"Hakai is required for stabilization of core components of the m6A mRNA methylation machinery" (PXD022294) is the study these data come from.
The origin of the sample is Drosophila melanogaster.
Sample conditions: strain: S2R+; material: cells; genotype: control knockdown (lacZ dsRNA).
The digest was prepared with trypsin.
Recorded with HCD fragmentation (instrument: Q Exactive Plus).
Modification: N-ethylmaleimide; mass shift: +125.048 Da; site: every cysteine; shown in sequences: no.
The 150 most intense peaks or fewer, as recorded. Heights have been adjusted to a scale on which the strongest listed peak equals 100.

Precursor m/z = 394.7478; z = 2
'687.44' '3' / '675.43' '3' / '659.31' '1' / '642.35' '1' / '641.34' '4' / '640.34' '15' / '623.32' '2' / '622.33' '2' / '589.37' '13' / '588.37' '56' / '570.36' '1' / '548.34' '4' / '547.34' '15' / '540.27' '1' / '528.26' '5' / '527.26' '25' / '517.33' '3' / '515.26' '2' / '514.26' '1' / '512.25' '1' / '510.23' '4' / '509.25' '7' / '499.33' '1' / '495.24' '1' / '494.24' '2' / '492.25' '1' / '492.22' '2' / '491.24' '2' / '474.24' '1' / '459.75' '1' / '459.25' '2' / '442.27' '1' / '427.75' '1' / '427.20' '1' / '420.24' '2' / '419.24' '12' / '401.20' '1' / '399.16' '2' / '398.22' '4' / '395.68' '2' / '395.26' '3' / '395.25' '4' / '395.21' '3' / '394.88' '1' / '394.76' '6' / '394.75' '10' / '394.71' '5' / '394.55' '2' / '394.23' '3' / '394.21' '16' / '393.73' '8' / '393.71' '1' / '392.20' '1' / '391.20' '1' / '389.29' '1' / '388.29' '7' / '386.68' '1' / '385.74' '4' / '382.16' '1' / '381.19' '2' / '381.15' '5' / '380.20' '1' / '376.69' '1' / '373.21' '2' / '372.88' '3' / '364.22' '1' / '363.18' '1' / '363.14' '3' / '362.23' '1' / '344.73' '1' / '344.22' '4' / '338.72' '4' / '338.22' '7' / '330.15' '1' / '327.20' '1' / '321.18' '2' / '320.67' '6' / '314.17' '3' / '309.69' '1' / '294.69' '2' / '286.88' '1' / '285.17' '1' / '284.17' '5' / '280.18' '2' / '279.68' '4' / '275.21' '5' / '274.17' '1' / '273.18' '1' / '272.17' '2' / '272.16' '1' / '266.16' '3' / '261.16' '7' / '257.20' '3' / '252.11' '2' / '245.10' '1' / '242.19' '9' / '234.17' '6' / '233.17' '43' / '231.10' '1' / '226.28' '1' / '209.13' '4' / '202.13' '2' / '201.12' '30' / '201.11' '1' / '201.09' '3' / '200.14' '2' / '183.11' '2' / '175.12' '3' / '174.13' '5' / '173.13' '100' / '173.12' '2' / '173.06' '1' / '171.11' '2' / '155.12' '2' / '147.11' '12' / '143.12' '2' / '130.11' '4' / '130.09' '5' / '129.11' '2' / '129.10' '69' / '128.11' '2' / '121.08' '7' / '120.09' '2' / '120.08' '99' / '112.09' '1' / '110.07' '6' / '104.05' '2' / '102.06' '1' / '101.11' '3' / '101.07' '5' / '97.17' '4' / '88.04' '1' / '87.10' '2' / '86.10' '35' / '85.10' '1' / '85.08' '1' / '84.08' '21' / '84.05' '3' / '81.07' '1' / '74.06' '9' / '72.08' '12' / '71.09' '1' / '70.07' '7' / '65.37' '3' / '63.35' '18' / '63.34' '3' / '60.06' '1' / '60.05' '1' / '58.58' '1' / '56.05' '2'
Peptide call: TVAELKK [high, 99%]
Molecular formula: C35H65N9O11 | Calculated mass: 787.4804 Da | Error: +0.9 ppm | Share of listed intensity explained: 46% | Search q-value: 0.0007
Explained peaks:
| m/z | ion |
|---|---|
| 72.08 | immonium V |
| 74.06 | a1 |
| 84.05 | immonium E-H2O |
| 84.08 | immonium K-NH3 |
| 85.08 | immonium K-NH3 iso1 |
| 86.10 | immonium L/I |
| 87.10 | immonium L/I iso1 |
| 101.11 | immonium K |
| 102.06 | immonium E |
| 129.10 | y1-H2O |
| 130.09 | y1-NH3 |
| 130.11 | y1-H2O iso1 |
| 147.11 | y1 |
| 173.13 | a2 |
| 174.13 | a2 iso1 |
| 183.11 | b2-H2O |
| 201.12 | b2 |
| 202.13 | b2 iso1 |
| 257.20 | y2-H2O |
| 272.16 | b3 |
| 275.21 | y2 |
| 294.69 | y5++ |
| 314.17 | internal-AEL |
| 344.22 | y6++ |
| 344.73 | y6++ iso1 |
| 385.74 | prec-H2O++ |
| 388.29 | y3 |
| 389.29 | y3 iso1 |
| 394.75 | prec++ |
| 401.20 | b4 |
| 442.27 | internal-AELK |
| 499.33 | y4-H2O |
| 517.33 | y4 |
| 570.36 | y5-H2O |
| 588.37 | y5 |
| 589.37 | y5 iso1 |
| 687.44 | y6 |